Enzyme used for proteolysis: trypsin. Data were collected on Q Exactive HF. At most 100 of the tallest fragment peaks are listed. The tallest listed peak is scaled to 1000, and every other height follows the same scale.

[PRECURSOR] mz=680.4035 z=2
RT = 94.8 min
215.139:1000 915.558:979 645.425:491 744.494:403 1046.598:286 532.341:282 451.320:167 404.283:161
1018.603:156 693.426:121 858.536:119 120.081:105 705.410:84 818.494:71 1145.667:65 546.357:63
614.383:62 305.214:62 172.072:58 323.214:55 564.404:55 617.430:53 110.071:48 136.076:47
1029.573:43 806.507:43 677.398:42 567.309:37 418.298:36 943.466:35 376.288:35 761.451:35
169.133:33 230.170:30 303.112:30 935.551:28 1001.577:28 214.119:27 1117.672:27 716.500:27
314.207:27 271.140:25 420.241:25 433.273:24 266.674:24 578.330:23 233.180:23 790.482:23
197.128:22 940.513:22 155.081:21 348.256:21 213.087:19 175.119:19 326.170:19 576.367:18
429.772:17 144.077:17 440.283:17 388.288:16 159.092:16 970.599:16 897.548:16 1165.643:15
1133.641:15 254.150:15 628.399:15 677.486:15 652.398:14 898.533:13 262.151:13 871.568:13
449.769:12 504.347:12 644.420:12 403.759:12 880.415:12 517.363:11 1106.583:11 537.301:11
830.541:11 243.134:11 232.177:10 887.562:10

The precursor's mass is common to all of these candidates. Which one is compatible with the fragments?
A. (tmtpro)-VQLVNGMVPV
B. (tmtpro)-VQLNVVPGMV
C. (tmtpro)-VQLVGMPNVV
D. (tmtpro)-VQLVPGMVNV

A fits best. Matched b and y fragment ions: 10 for A, 4 for B, 4 for C and 4 for D.

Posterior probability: 99%
Peak labels:
- y2+, 215.139
- b6+, 915.558
- b3+, 645.425
- b4+, 744.494
- b7+, 1046.598
- b2+, 532.341
- b1+, 404.283
- a7+, 1018.603
- b5+, 858.536
- b8+, 1145.667
- cleaved tag, 305.214
- internal NG, 172.072
- a3+, 617.430
- b7-NH3+, 1029.573
- a1+, 376.288
- internal NGM, 303.112
- internal VN, 214.119
- a8+, 1117.672
- a4+, 716.500
- y3+, 314.207
- internal VNG, 271.140
- y2-H2O+, 197.128
- internal NG-CO, 144.077
- b6-H2O+, 897.548
- b3-NH3+, 628.399
- b6-NH3+, 898.533
- a2+, 504.347
- a5+, 830.541
- a6+, 887.562